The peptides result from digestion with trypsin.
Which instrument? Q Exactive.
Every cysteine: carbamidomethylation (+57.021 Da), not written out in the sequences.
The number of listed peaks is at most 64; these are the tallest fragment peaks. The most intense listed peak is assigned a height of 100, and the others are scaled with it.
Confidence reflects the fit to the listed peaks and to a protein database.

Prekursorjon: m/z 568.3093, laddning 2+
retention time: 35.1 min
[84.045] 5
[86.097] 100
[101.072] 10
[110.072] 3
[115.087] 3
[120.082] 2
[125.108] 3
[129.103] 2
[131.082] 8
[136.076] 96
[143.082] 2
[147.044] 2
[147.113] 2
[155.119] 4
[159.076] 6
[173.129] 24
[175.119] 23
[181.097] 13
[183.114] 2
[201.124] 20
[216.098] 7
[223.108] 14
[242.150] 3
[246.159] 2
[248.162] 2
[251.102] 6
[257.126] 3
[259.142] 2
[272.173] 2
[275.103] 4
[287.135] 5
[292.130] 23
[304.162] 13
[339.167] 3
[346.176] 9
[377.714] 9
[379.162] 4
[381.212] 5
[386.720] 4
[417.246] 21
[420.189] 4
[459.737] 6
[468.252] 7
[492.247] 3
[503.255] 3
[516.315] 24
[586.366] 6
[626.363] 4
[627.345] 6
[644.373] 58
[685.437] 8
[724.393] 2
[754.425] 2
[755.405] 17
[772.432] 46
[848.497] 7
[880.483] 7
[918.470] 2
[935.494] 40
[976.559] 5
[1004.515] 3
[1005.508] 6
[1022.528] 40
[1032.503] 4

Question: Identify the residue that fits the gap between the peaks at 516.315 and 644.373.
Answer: Here the gap is 128.058, a match for glutamine (Q) with its residue mass of 128.059.

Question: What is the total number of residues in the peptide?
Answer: Number of residues: 9.

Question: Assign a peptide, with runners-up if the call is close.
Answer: {"LSYQQVLER": "99%"}

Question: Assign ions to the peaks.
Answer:
  84.045 immonium E-H2O
  86.097 immonium L/I
  101.072 immonium Q
  136.076 immonium Y
  173.129 a2
  175.119 y1
  183.114 b2-H2O
  201.124 b2
  223.108 int SY-CO
  251.102 int SY
  257.126 int QQ
  287.135 y2-NH3
  292.130 int YQ
  304.162 y2
  346.176 b3-H2O
  377.714 y6-H2O 2+
  379.162 int SYQ
  386.720 y6 2+
  417.246 y3
  420.189 int YQQ
  459.737 y7-NH3 2+
  468.252 y7 2+
  492.247 b4
  503.255 y8-NH3 2+
  516.315 y4
  626.363 y5-H2O
  627.345 y5-NH3
  644.373 y5
  754.425 y6-H2O
  755.405 y6-NH3
  772.432 y6
  918.470 y7-NH3
  935.494 y7
  1004.515 y8-H2O
  1005.508 y8-NH3
  1022.528 y8
Probably co-isolated: SAGAYVQIVAR/2 at m/z 567.82, with b2 159.076, b3 216.098, y2 246.159, y5 586.366, y6 685.437, y7 848.497, y9 976.559